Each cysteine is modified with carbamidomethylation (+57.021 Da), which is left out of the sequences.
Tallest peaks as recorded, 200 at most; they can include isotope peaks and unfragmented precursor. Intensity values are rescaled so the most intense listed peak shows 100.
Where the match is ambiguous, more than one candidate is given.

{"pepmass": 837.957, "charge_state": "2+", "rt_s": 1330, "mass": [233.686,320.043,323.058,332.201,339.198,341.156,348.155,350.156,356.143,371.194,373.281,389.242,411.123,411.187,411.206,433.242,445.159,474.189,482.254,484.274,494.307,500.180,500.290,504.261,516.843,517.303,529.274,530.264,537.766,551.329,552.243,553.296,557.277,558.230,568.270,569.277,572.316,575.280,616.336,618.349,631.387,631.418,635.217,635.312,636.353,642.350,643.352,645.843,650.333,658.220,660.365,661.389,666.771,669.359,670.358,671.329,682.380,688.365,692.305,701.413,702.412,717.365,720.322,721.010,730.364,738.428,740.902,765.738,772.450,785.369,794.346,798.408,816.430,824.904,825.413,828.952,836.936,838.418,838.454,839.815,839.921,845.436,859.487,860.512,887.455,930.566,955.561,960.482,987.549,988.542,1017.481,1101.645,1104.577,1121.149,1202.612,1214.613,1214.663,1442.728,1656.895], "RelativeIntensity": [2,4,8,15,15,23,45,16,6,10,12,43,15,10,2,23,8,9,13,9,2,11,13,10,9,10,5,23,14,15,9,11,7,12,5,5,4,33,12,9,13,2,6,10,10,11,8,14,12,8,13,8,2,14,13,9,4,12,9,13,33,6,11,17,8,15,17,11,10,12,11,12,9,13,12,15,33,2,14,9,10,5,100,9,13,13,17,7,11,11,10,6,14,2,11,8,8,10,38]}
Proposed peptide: EAFLNLQSAALQLEK
Chance of being right: 99%
Mods: none
Molecular formula: C75H123N19O24
Calculated monoisotopic mass: 1673.8988 Da
Explained intensity: 28%
Backbone bonds with an ion: 9 of 14
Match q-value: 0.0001
Protein match: Regulator of the glycerol channel 1 (RGC1, Q06108)
Neutral mass: 1673.899 Da
Order not fixed by the main ion series: E1-F3, A10-L11, L13-K15
Matched peaks: b3 (348.16) | int QLE (371.19) | y3 (389.24) | int LQLE (484.27) | y4 (517.30) | b5-H2O (557.28) | b5 (575.28) | b6-NH3 (671.33) | b6 (688.37) | y6 (701.41) | y7 (772.45) | b7-H2O (798.41) | b7 (816.43) | precursor-H2O 2+ (828.95) | y8 (859.49) | y9 (987.55) | y11 (1214.66)

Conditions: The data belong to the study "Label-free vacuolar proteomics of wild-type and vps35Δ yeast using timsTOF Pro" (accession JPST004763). Source organism: Saccharomyces cerevisiae. Sample details: strain: BY4741; material: isolated vacuoles; genotype: vps35 deletion; time: stationary phase. The proteins had been digested by trypsin. Data were collected on timsTOF Pro.